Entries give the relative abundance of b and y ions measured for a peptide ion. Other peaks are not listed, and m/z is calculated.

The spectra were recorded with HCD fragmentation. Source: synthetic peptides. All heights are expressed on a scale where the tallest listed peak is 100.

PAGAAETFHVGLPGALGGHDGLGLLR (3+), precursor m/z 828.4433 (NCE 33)
(169.097 | 47) "b2"
(175.119 | 25) "y1"
(226.119 | 70) "b3"
(288.203 | 6) "y2"
(297.156 | 50) "b4"
(368.193 | 23) "b5"
(401.287 | 3) "y3"
(440.754 | 25) "y8^2"
(441.709 | 32) "b9^2"
(458.309 | 13) "y4"
(469.264 | 12) "y9^2"
(491.243 | 9) "b10^2"
(497.235 | 19) "b6"
(497.775 | 30) "y10^2"
(519.754 | 46) "b11^2"
(554.317 | 24) "y11^2"
(571.393 | 2) "y5"
(576.296 | 18) "b12^2"
(589.836 | 9) "y12^2"
(598.283 | 12) "b7"
(618.346 | 6) "y13^2"
(628.414 | 78) "y6"
(653.333 | 8) "b14^2"
(666.873 | 100) "y14^2"
(688.852 | 11) "b15^2"
(723.415 | 3) "y15^2"
(743.441 | 33) "y7"
(745.352 | 9) "b8"
(751.926 | 13) "y16^2"
(801.460 | 9) "y17^2"
(869.989 | 15) "y18^2"
(880.500 | 12) "y8"
(882.410 | 23) "b9"
(937.521 | 20) "y9"
(943.523 | 5) "y19^2"
(981.479 | 14) "b10"
(994.047 | 3) "y20^2"
(994.543 | 74) "y10"
(1038.500 | 13) "b11"
(1058.568 | 5) "y21^2"
(1094.087 | 4) "y22^2"
(1107.627 | 19) "y11"
(1151.584 | 28) "b12"
(1158.116 | 6) "y24^2"
(1178.664 | 5) "y12"
(1193.635 | 6) "y25^2"
(1235.686 | 10) "y13"
(1332.738 | 65) "y14"
(1376.696 | 3) "b15"
(1445.822 | 4) "y15"
(1489.780 | 4) "b16"
(1502.844 | 20) "y16"
(1601.912 | 3) "y17"

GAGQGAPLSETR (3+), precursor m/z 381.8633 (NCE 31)
(129.066 | 37) "b2"
(175.119 | 60) "y1"
(186.087 | 31) "b3"
(276.167 | 13) "y2"
(314.146 | 12) "b4"
(351.693 | 21) "y6^2"
(371.167 | 11) "b5"
(405.209 | 15) "y3"
(442.204 | 20) "b6"
(492.241 | 100) "y4"
(605.325 | 27) "y5"
(702.378 | 30) "y6"

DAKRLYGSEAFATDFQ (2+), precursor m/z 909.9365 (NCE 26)
(147.076 | 56) "y1"
(187.071 | 1) "b2"
(294.145 | 71) "y2"
(315.166 | 1) "b3"
(409.172 | 11) "y3"
(471.267 | 5) "b4"
(510.219 | 20) "y4"
(510.759 | 3) "b9^2"
(546.278 | 8) "b10^2"
(581.257 | 17) "y5"
(584.352 | 7) "b5"
(619.812 | 14) "b11^2"
(655.330 | 16) "b12^2"
(705.854 | 16) "b13^2"
(728.325 | 11) "y6"
(747.415 | 15) "b6"
(763.368 | 100) "b14^2"
(799.362 | 4) "y7"
(804.436 | 5) "b7"
(816.904 | 3) "y14^2"
(836.902 | 26) "b15^2"
(852.423 | 7) "y15^2"
(891.468 | 4) "b8"
(1020.511 | 14) "b9"
(1072.458 | 1) "y10"
(1091.548 | 20) "b10"
(1238.616 | 17) "b11"
(1309.654 | 13) "b12"
(1410.701 | 2) "b13"
(1525.728 | 1) "b14"

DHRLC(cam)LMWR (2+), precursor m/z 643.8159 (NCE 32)
(175.119 | 8) "y1"
(253.093 | 3) "b2"
(398.200 | 1) "b6^2"
(409.194 | 1) "b3"
(517.773 | 1) "y7^2"
(556.760 | 1) "b8^2"
(586.302 | 100) "y8^2"
(605.323 | 1) "y4"
(765.353 | 2) "y5"
(795.393 | 1) "b6"
(878.438 | 4) "y6"
(926.434 | 2) "b7"
(1112.513 | 1) "b8"

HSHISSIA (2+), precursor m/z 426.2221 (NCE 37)
(203.139 | 19) "y2"
(225.098 | 63) "b2"
(238.124 | 28) "b4^2"
(281.640 | 73) "b5^2"
(325.156 | 25) "b6^2"
(362.157 | 100) "b3"
(475.241 | 35) "b4"
(562.273 | 16) "b5"
(649.305 | 13) "b6"

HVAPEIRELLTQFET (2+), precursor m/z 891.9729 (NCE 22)
(237.135 | 98) "b2"
(308.172 | 52) "b3"
(524.235 | 13) "y4"
(625.283 | 19) "y5"
(694.388 | 26) "b12^2"
(738.367 | 4) "y6"
(738.391 | 4) "y12^2"
(767.922 | 43) "b13^2"
(773.909 | 7) "y13^2"
(823.443 | 4) "y14^2"
(832.444 | 100) "b14^2"
(851.451 | 5) "y7"
(1045.579 | 6) "b9"
(1158.663 | 16) "b10"
(1259.711 | 14) "b11"
(1475.774 | 33) "y12"
(1546.811 | 48) "y13"